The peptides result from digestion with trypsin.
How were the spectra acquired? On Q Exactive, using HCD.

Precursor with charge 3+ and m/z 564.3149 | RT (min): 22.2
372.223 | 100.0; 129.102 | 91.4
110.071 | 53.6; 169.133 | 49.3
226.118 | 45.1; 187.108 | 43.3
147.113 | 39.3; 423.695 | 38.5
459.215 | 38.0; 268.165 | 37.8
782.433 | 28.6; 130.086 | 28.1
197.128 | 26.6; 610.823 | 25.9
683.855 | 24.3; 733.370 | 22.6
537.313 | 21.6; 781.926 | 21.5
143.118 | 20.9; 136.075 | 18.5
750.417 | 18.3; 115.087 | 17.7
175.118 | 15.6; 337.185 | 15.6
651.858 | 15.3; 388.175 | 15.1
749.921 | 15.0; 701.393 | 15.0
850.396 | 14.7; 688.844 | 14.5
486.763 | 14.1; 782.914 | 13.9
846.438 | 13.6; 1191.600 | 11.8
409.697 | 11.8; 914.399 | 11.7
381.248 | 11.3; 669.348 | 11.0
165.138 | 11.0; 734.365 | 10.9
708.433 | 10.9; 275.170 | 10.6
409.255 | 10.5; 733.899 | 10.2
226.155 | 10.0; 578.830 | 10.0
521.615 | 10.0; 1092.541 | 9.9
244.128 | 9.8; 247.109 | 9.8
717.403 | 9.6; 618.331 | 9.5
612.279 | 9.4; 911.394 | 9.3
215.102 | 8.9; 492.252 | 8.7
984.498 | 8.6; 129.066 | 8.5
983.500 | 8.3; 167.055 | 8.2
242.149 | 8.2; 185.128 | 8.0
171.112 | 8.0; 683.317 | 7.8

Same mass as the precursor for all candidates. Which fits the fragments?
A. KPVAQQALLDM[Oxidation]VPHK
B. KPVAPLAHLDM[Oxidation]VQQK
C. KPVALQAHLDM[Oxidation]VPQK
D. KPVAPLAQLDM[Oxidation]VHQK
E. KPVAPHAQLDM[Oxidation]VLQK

C: KPVALQAHLDM[Oxidation]VPQK.

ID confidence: almost certain
Peaks accounted for: 372.223 [y(3)], 129.102 [y(1)-18], 110.071 [imm(H)], 147.113 [y(1)], 268.165 [int. PVA], 782.433 [y(14)(2+) isotope], 130.086 [y(1)-17], 610.823 [b(11)(2+)], 683.855 [y(12)(2+)], 537.313 [b(10)(2+)], 781.926 [y(14)(2+)], 750.417 [y(14)-64(2+) isotope], 651.858 [b(12)-17(2+)], 749.921 [y(14)-64(2+)], 846.438 [y(7)], 381.248 [int. PVAL], 708.433 [b(7)], 275.170 [y(2)], 226.155 [b(2)], 521.615 [y(14)(3+)], 618.331 [y(5)], 492.252 [y(8)(2+)], 984.498 [y(8) isotope], 983.500 [y(8)]